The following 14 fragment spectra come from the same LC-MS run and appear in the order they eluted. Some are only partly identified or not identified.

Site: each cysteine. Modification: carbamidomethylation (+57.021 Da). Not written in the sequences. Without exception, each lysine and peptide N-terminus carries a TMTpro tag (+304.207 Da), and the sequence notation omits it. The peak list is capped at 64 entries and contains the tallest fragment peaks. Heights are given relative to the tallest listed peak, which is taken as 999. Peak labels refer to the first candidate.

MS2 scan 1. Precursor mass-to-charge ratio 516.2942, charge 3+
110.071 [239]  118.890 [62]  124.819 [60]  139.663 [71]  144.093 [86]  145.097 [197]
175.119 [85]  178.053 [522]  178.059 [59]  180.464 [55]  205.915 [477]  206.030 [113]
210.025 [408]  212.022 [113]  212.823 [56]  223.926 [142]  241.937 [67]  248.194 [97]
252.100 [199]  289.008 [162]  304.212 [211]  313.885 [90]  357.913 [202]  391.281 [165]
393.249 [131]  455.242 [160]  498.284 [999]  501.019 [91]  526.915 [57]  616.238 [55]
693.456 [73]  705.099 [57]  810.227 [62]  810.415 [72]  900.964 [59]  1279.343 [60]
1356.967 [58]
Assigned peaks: -
Proposed sequence: no reliable match

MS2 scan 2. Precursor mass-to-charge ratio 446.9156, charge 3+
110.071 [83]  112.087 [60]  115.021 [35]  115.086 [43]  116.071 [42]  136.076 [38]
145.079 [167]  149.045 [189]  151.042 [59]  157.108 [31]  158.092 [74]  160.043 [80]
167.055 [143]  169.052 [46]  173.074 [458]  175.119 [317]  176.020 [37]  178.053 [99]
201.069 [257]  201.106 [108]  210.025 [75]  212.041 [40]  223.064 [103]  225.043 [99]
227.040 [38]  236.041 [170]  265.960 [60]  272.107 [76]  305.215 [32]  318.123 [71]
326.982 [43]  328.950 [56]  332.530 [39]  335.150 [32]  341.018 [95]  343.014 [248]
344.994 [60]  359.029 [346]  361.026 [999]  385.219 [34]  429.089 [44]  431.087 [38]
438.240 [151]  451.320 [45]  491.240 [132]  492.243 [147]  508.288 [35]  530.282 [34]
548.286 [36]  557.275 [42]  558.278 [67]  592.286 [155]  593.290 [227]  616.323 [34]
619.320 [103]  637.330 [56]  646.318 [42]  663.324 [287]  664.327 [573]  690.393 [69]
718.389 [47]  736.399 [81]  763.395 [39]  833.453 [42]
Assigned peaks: -
Proposed sequence: unidentified

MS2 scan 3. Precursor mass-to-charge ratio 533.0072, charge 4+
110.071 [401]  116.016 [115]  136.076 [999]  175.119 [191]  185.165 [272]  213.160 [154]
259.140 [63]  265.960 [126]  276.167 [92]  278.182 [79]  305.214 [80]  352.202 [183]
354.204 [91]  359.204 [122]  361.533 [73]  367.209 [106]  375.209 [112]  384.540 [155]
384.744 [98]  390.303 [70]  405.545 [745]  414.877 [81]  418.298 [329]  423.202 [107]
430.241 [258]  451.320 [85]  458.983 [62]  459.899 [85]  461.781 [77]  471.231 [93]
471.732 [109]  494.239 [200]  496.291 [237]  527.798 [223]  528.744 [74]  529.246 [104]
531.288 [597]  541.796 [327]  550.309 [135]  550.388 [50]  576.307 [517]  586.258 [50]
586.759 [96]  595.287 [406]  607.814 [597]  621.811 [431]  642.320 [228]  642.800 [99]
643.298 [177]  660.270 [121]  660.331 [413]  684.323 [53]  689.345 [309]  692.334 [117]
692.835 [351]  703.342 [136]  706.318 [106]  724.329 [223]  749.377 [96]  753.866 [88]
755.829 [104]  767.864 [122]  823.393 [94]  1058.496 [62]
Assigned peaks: {"175.119": "y1 +R", "276.167": "y2 +T", "423.202": "y3 +M[+15.9949]", "494.239": "y4 +A", "595.287": "y5 +T", "724.329": "y6 +E", "418.298": "b1 +L", "278.182": "b2++ +H", "384.744": "b4++ +GR", "461.781": "b6++ +PG", "541.796": "b7++ +C", "361.533": "b7+++", "621.811": "b8++ +C", "414.877": "b8+++", "703.342": "b9++ +Y", "767.864": "b10++ +E", "259.140": "y2-NH3", "359.204": "y3-CH4SO", "430.241": "y4-CH4SO", "531.288": "y5-CH4SO", "660.331": "y6-CH4SO", "706.318": "y6-H2O", "823.393": "y7-CH4SO", "390.303": "a1", "528.744": "p-NH3++++", "110.071": "immonium H", "136.076": "immonium Y", "305.214": "intact tag"}
Proposed sequence: LHGRPGCCYETAM[+15.9949]TR
Match probability: 0.99
Alternative assignments: none
Calculated monoisotopic mass: 2127.9937 Da
From protein: Peroxisomal carnitine O-octanoyltransferase (Crot, Q9DC50)
Position in protein: 431-445
Organism: Mus musculus

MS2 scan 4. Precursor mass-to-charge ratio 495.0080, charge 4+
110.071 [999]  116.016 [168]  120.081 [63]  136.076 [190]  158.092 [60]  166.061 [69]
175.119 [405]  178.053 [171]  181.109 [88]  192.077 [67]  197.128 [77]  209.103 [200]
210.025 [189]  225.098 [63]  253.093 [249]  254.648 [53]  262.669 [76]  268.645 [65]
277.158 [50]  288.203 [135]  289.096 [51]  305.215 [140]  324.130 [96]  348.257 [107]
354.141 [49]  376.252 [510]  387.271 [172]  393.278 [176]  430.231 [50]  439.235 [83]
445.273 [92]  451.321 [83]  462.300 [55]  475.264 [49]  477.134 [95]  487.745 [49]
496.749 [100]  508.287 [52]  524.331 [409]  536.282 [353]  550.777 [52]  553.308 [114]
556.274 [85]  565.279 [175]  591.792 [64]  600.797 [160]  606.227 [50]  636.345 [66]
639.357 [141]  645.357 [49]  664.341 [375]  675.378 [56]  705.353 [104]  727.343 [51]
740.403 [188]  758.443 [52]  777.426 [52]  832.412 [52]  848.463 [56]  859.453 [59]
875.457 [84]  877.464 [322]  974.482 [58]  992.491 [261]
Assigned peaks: {"175.119": "y1 +R", "288.203": "y2 +I", "387.271": "y3 +V", "524.331": "y4 +H", "262.669": "y4++", "639.357": "y5 +D", "740.403": "y6 +T", "877.464": "y7 +H", "439.235": "y7++", "992.491": "y8 +D", "496.749": "y8++", "565.279": "y9++ +H", "600.797": "y10++ +A", "376.252": "b1 +A", "536.282": "b2 +C", "664.341": "b3 +Q", "777.426": "b4 +I", "848.463": "b5 +A", "550.777": "b7++ +HD", "727.343": "b10++ +HTD", "158.092": "y1-NH3", "859.453": "y7-H2O", "430.231": "y7-H2O++", "974.482": "y8-H2O", "487.745": "y8-H2O++", "556.274": "y9-H2O++", "591.792": "y10-H2O++", "348.257": "a1", "508.287": "a2", "636.345": "a3", "181.109": "AH-CO internal", "209.103": "AH internal", "225.098": "HD-CO internal", "253.093": "HD internal", "289.096": "CQ internal", "324.130": "AHD internal", "354.141": "DHT internal", "110.071": "immonium H", "305.215": "intact tag"}
Proposed sequence: ACQIAHDHTDHVIR
Match probability: 0.99
Alternative assignments: none
Calculated monoisotopic mass: 1975.9971 Da
From protein: Cytochrome P450 4B1 (Cyp4b1, Q64462)
Position in protein: 249-262
Organism: Mus musculus

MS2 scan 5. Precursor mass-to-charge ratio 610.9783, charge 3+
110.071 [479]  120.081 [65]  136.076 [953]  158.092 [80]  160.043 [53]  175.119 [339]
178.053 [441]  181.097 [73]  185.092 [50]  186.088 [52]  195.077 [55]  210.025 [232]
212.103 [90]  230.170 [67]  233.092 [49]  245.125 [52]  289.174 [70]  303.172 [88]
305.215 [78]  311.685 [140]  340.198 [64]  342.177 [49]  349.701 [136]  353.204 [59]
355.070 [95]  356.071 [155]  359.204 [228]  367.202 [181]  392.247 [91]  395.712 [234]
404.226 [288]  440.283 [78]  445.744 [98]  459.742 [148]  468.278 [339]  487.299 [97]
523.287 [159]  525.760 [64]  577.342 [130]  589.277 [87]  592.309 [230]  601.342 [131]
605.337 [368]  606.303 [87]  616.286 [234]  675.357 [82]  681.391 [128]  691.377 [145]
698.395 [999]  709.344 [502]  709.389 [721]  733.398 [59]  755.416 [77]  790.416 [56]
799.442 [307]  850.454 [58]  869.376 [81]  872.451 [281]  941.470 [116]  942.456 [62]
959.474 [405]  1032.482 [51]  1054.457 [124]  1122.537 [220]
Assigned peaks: -
Proposed sequence: not identified

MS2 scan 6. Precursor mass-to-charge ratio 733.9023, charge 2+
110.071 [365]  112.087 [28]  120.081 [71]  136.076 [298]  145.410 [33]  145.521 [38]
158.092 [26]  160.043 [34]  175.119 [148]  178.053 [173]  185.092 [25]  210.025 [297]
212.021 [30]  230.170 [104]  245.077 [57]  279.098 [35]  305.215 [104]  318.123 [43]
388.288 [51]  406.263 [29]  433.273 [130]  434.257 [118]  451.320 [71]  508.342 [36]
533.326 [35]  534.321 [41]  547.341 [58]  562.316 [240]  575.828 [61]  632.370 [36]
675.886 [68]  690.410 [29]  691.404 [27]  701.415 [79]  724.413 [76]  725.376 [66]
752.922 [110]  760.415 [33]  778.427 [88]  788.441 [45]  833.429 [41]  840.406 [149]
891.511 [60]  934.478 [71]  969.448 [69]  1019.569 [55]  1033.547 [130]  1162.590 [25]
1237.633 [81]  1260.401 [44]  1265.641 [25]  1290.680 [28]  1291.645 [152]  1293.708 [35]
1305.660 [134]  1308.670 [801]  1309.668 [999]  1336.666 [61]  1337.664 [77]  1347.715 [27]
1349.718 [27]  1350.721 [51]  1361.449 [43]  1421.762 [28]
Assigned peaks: {"175.119": "y1 +R", "833.429": "y7", "934.478": "y8 +T", "1033.547": "y9 +V", "434.257": "b1 +E", "533.326": "b2 +V", "778.427": "b5 +TGS", "891.511": "b6 +I", "1019.569": "b7 +Q", "158.092": "y1-NH3", "318.123": "y2-NH3", "760.415": "b5-H2O", "406.263": "a1", "112.087": "immonium R-NH3", "305.215": "intact tag"}
Proposed sequence: EVTGSIQLCR
Match probability: 0.90
Alternative assignments: none
Calculated monoisotopic mass: 1465.7884 Da
From protein: Sarcoplasmic/endoplasmic reticulum calcium ATPase 1 (Atp2a1, Q8R429)
Position in protein: 606-615
Organism: Mus musculus

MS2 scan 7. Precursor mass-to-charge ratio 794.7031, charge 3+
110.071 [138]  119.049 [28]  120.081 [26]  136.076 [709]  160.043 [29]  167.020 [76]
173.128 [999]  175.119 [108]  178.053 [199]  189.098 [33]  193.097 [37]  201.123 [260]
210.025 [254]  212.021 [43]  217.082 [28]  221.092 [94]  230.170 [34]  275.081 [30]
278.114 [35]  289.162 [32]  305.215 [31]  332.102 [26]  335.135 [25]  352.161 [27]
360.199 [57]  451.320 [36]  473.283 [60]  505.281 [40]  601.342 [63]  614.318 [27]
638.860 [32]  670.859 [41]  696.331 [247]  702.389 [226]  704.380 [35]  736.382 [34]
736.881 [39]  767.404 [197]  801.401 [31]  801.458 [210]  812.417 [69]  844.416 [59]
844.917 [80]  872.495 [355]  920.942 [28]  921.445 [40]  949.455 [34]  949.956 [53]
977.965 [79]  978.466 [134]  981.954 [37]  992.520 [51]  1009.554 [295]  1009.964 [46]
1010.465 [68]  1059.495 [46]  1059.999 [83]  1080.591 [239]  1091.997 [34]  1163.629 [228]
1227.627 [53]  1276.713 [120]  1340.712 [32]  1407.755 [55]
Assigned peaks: -
Proposed sequence: not identified

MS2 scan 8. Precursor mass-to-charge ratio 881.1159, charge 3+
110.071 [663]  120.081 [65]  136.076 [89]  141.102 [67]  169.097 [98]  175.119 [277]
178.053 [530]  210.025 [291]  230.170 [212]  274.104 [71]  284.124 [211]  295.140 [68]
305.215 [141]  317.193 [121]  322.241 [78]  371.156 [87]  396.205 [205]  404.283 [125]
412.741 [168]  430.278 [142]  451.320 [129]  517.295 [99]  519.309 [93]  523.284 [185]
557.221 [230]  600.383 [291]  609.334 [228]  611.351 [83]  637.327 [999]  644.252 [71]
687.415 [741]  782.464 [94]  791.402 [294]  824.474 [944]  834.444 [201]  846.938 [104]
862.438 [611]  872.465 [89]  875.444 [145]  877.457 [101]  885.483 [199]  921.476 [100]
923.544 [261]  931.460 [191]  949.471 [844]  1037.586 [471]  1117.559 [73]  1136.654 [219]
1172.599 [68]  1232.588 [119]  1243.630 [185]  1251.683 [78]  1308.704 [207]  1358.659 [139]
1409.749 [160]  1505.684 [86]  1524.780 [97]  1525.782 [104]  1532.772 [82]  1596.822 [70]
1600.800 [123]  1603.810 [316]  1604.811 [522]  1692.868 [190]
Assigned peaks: -
Proposed sequence: not identified

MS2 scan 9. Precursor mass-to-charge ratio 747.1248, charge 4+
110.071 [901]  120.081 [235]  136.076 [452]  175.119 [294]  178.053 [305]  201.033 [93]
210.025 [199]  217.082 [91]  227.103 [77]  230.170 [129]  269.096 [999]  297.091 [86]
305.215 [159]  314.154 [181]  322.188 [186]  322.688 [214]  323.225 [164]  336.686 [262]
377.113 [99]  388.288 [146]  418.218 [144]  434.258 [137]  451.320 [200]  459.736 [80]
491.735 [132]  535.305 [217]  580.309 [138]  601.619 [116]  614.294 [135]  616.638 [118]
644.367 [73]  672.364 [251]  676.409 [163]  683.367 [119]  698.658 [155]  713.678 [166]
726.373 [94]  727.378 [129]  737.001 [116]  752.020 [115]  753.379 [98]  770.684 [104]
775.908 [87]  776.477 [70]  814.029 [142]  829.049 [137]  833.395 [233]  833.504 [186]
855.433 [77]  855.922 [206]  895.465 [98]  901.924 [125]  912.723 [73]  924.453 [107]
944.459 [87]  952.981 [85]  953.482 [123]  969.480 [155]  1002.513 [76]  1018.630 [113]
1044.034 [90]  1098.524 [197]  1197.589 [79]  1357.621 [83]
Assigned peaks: {"175.119": "y1 +R", "322.188": "y2 +F", "614.294": "y4 +YE", "727.378": "y5 +I", "855.433": "y6 +Q", "969.480": "y7 +N", "1098.524": "y8 +E", "1197.589": "y9 +V", "1357.621": "y10 +C", "895.465": "y11++ +K", "952.981": "y12++ +D", "1002.513": "y13++ +V", "434.258": "b1 +E", "535.305": "b2 +T", "672.364": "b3 +H", "336.686": "b3++", "418.218": "b4++ +Y", "491.735": "b5++ +M[+15.9949]", "944.459": "y12-NH3++", "644.367": "a3", "110.071": "immonium H", "120.081": "immonium F", "136.076": "immonium Y", "305.215": "intact tag", "953.482": "y12++ iso1"}
Proposed sequence: ETHYM[+15.9949]VDKCVENQIYEFR
Match probability: 0.99
Alternative assignments: none
Calculated monoisotopic mass: 2984.4658 Da
From protein: Titin (Ttn, A2ASS6)
Position in protein: 19946-19963
Organism: Mus musculus

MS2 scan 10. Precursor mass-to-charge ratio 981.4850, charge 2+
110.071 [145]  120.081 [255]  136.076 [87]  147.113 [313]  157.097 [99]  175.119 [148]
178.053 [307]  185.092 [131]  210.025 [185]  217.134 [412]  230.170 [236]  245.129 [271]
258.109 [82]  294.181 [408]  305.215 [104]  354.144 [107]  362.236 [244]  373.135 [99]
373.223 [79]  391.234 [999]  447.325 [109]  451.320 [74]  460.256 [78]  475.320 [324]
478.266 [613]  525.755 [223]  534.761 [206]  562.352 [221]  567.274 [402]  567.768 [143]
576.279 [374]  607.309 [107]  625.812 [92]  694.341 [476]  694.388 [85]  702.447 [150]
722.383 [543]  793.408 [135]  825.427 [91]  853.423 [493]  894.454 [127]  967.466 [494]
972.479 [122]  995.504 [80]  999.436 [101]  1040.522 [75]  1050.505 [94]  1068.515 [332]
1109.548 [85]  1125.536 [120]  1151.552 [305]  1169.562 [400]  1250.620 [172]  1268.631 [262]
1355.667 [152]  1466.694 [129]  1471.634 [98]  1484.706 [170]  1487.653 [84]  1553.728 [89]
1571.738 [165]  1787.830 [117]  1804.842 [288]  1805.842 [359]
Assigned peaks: -
Proposed sequence: no peptide assigned

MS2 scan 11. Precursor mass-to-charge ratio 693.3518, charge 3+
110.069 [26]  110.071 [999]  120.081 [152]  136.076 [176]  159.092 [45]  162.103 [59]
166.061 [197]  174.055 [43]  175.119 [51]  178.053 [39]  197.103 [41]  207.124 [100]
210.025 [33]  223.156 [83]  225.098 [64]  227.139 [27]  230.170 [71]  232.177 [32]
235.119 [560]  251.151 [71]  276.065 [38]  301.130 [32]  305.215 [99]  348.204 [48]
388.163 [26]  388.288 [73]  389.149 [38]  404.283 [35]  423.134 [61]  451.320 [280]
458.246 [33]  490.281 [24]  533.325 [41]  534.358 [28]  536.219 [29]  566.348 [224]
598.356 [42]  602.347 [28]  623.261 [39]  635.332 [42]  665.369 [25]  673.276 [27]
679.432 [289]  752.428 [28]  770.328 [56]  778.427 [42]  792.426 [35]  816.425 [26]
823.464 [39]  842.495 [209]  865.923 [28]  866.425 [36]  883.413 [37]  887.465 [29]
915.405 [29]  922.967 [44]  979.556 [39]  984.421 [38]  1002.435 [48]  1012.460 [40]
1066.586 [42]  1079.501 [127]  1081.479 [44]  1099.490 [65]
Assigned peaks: -
Proposed sequence: unknown

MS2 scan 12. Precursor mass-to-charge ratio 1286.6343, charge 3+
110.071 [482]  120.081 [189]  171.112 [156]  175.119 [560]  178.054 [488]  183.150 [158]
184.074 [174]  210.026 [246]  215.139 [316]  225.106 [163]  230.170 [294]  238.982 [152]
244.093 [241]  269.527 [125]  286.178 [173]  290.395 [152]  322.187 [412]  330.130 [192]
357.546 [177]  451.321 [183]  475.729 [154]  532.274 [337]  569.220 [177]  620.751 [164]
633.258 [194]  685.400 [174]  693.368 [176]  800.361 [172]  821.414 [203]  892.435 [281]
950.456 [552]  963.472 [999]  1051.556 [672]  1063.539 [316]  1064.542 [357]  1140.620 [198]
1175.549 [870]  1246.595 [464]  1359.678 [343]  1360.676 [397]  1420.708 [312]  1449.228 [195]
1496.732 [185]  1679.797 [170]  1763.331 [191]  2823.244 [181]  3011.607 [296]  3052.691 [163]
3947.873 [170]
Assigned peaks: {"175.119": "y1 +R", "322.187": "y2 +F", "892.435": "y8", "963.472": "y9 +A", "1175.549": "y11 +PD", "1246.595": "y12 +A", "1359.678": "y13 +L", "1496.732": "y14 +H", "821.414": "b4", "950.456": "b5 +E", "1063.539": "b6 +L", "171.112": "GL internal", "244.093": "NE internal", "330.130": "AEE internal", "110.071": "immonium H", "120.081": "immonium F", "1064.542": "b6 iso1", "1360.676": "y13 iso1"}
Proposed sequence: SWNEELLQDVCAGLAEELHLAPDAPGGMVEFR
Match probability: 0.90
Alternative assignments: none
Calculated monoisotopic mass: 3856.8725 Da
From protein: Xanthine dehydrogenase/oxidase (Xdh, Q00519)
Position in protein: 479-510
Organism: Mus musculus

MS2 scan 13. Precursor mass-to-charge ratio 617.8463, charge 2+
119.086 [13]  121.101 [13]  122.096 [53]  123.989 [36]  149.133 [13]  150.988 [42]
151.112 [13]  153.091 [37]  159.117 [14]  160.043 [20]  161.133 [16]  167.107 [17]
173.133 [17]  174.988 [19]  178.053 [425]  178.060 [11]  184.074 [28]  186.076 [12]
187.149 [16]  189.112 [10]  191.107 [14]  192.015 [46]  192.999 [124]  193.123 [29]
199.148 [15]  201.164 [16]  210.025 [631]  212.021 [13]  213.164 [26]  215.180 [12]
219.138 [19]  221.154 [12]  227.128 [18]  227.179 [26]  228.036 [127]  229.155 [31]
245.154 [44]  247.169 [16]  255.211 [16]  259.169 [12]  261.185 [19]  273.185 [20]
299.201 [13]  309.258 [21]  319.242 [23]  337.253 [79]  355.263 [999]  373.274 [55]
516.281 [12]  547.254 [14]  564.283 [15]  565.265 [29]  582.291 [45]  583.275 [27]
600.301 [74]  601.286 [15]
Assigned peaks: -
Proposed sequence: none found

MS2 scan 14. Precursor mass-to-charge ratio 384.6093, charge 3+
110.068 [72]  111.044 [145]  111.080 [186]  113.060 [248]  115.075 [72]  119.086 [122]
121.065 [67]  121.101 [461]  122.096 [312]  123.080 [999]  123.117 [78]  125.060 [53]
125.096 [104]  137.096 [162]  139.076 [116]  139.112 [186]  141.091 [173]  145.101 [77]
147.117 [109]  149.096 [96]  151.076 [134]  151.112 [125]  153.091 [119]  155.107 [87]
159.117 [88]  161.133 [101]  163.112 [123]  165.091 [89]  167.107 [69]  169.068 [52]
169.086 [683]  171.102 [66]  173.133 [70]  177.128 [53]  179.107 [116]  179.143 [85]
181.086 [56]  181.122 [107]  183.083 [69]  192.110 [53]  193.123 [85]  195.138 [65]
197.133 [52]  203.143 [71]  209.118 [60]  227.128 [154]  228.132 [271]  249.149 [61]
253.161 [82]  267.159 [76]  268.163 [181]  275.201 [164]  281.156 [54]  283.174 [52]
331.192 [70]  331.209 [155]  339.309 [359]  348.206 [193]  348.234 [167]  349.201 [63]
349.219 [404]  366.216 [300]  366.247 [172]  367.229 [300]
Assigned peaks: -
Proposed sequence: unidentified

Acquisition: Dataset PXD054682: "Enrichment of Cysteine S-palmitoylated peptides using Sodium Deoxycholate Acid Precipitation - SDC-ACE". Organisms in this study: Acyrthosiphon pisum and Mus musculus. Recorded for this sample: material: tissue membrane protein fraction (pooled TMT mix of six tissues); tmt channels: kidney, heart, brain, liver, brown adipose tissue, white adipose tissue (2 replicates each), tissue mixture; extract: SDC-ACE enriched de-palmitoylated peptides; method: TMTpro labelling, high pH RP fractionation, Orbitrap Exploris 480, HCD; fraction: high pH fraction 04. The enzyme used for digestion was trypsin. The technique used to fragment the peptides was HCD.